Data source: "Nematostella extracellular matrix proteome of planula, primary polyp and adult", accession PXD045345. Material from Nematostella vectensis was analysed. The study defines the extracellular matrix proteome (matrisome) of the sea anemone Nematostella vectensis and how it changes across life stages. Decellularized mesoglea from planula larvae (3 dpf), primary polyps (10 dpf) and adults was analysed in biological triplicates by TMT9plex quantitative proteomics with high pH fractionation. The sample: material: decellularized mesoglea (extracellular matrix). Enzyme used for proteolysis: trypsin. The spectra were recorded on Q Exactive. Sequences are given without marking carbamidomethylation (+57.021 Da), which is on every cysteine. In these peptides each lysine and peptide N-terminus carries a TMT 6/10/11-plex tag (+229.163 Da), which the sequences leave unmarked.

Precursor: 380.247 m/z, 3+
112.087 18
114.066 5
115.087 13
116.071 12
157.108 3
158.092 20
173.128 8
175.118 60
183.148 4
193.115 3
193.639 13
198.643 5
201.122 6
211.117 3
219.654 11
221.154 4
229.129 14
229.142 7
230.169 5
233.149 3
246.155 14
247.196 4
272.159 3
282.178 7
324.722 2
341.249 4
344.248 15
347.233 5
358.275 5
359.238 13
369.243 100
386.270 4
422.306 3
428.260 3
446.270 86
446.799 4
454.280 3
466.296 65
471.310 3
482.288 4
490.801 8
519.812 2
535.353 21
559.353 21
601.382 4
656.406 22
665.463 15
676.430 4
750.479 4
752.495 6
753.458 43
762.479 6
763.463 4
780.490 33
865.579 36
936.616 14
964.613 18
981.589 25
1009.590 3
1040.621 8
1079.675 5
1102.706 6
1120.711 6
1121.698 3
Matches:
#1 RPPLSLAR [almost certain, 99%]
Modifications: only the fixed ones | Backbone bonds with an ion: 7 of 7 | Source protein: Large ribosomal subunit protein uL15/eL18 domain-containing protein (NEMVEDRAFT_v1g236404, A7RJH9) | Protein's organism: Nematostella vectensis
Peaks accounted for: 175.12 -> y1, 246.16 -> y2, 359.24 -> y3, 446.27 -> y4, 559.35 -> y5, 656.41 -> y6, 753.46 -> y7, 386.27 -> b1, 193.64 -> b1^2, 347.23 -> b4^2, 780.49 -> b5, 964.61 -> b7, 157.11 -> y1-H2O, 158.09 -> y1-NH3, 229.13 -> y2-NH3, 428.26 -> y4-H2O, 466.30 -> b2-NH3, 282.18 -> b3-NH3^2, 676.43 -> b4-NH3, 762.48 -> b5-H2O, 763.46 -> b5-NH3, 358.28 -> a1, 752.50 -> a5, 936.62 -> a7, 173.13 -> LS-CO internal, 201.12 -> LS internal, 272.16 -> SLA internal, 112.09 -> immonium R-NH3, 230.17 -> cleaved tag